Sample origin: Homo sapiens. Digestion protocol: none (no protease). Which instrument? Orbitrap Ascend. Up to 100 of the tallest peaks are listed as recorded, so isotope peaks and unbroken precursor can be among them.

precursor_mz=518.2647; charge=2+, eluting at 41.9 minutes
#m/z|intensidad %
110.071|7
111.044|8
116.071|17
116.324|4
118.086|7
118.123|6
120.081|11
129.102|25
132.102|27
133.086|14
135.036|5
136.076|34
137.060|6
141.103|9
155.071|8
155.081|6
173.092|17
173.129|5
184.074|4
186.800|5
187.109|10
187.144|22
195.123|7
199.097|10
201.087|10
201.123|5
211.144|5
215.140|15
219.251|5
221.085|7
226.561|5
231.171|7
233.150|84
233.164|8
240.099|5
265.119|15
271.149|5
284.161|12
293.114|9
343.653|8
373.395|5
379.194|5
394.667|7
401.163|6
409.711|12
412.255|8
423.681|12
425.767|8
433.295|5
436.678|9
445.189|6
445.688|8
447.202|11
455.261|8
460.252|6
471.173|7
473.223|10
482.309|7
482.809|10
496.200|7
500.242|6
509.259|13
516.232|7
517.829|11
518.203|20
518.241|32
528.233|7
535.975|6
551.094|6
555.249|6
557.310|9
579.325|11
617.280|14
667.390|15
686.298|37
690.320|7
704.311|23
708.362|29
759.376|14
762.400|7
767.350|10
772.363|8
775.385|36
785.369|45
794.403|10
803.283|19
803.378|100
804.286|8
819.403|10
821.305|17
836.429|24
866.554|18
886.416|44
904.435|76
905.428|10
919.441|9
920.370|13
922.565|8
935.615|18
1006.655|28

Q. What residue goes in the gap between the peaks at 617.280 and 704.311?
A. Spacing 87.031 -> serine (S), residue mass 87.032.

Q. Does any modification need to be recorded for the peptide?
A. No, none.

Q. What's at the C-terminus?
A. That is leucine or isoleucine (L/I).

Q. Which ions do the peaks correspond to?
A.
mz,ion
132.102,y(1)
215.140,y(2)-18
233.150,y(2)
343.653,b(6)-18^2
509.259,p-18^2
516.232,b(4)
617.280,b(5)
686.298,b(6)-18
704.311,b(6)
775.385,a(7)
785.369,b(7)-18
803.378,b(7)
886.416,b(8)-18
904.435,b(8)

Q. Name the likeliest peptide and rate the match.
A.
- KEEETSVTI: 0.99

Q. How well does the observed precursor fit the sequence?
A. Expected m/z 518.2639; deviation +1.6 ppm.

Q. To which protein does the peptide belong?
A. Sperm surface protein Sp17 (SPA17, Q15506), residues 95 to 103.

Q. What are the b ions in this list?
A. b4, b5, b6, b7 and b8.